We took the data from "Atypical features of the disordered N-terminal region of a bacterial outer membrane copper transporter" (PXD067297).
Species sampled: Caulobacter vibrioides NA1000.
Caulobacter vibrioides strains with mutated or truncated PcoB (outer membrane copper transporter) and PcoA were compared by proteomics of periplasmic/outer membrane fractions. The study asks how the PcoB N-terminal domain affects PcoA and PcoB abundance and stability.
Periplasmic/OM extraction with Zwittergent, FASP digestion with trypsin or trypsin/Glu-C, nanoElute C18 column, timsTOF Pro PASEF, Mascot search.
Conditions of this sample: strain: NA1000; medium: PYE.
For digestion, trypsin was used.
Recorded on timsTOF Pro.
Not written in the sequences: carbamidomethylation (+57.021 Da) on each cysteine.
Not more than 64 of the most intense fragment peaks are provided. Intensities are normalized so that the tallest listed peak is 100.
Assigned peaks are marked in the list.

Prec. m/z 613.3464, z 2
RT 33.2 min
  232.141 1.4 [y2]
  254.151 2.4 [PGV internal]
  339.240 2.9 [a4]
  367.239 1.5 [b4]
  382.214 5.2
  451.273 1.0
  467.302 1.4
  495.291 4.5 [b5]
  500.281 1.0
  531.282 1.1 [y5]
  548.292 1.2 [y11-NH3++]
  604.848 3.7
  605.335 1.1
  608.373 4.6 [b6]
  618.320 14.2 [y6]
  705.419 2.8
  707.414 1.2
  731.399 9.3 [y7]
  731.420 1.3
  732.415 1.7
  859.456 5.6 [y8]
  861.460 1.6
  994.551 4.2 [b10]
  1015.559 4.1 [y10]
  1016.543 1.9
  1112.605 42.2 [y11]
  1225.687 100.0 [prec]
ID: IPGVQISAIN[Deamidated]GR (very high)
PTMs: deamidation on N10
Elemental formula: C53H92N16O17
Error: -3.6 ppm
Matched intensity: 89%
Species: Caulobacter vibrioides
Neutral mass: 1224.678 Da
Residues whose order the peaks leave open: G3-V4, A8-N10, G11-R12